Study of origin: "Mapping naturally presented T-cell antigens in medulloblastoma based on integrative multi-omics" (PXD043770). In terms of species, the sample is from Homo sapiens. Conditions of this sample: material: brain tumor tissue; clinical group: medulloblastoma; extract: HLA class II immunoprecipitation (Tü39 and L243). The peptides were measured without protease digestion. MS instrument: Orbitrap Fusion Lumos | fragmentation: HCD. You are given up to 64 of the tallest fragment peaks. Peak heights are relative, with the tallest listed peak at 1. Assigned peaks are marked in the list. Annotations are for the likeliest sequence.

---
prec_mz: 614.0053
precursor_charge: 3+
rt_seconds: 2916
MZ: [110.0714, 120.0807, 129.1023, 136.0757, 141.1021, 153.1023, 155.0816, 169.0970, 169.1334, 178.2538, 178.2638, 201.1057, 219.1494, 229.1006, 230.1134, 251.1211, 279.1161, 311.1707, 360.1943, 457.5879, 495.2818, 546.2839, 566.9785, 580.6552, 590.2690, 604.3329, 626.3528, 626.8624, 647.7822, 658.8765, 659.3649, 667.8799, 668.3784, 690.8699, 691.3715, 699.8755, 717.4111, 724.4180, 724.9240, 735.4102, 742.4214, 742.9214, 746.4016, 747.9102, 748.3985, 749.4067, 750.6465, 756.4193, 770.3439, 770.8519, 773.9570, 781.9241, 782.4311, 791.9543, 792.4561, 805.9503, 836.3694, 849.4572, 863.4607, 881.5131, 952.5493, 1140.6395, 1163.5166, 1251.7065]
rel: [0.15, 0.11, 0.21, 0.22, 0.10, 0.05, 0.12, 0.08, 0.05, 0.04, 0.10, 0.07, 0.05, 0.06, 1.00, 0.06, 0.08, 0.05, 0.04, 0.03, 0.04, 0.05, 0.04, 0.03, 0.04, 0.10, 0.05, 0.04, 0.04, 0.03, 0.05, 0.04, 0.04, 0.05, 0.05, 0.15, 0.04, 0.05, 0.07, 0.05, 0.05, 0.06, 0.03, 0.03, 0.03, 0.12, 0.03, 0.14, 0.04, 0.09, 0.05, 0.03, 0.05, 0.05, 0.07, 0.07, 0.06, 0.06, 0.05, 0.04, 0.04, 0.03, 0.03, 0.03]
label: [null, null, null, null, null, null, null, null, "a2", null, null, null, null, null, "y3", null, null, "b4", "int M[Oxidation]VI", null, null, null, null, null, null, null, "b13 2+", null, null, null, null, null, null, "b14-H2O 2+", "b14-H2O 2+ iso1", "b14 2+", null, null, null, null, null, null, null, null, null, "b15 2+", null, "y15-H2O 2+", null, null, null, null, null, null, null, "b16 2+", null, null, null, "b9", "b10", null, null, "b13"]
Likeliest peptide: VPGGVKTIEANGKM[Oxidation]VIPGG [90%]
Modifications: oxidation on M14
Elemental formula: C80H138N22O25S
Monoisotopic mass: 1838.9924 Da
Error: +0.9 ppm
Share of listed intensity explained: 38%
Backbone bonds with an ion: 7 of 18
From protein: Dihydropyrimidinase-related protein 3 (DPYSL3, Q14195)
Neutral mass: 1838.994 Da
Residues the ladder does not order: V1-G4, V5-E9, N11-K13, P17-G19